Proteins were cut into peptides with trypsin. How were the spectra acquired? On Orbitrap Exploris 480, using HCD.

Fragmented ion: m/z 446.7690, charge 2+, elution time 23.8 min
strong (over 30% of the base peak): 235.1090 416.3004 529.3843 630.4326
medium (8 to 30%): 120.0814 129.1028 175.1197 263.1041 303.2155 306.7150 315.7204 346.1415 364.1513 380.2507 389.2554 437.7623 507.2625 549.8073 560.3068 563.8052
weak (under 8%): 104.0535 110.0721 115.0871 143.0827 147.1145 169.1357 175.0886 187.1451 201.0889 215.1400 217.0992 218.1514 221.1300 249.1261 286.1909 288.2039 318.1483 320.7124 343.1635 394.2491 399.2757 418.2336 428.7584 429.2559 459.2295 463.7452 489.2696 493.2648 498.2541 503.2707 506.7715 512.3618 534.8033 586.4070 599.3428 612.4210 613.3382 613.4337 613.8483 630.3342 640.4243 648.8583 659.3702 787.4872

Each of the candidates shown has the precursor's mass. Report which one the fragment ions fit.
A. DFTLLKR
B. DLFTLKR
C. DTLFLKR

Candidate A, DFTLLKR.

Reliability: 99%
Assignments:
- imm F, 120.0814
- y1+, 175.1197
- int. TL-CO, 187.1451
- int. TL, 215.1400
- int. FT-CO, 221.1300
- a2+, 235.1090
- int. FT, 249.1261
- b2+, 263.1041
- y2-NH3+, 286.1909
- y2+, 303.2155
- y5-H2O++, 306.7150
- y5++, 315.7204
- b3-H2O+, 346.1415
- b3+, 364.1513
- y6-H2O++, 380.2507
- y6++, 389.2554
- y3-NH3+, 399.2757
- y3+, 416.3004
- p-H2O++, 437.7623
- b4-H2O+, 459.2295
- y4-NH3+, 512.3618
- y4+, 529.3843
- y5-H2O+, 612.4210
- y5+, 630.4326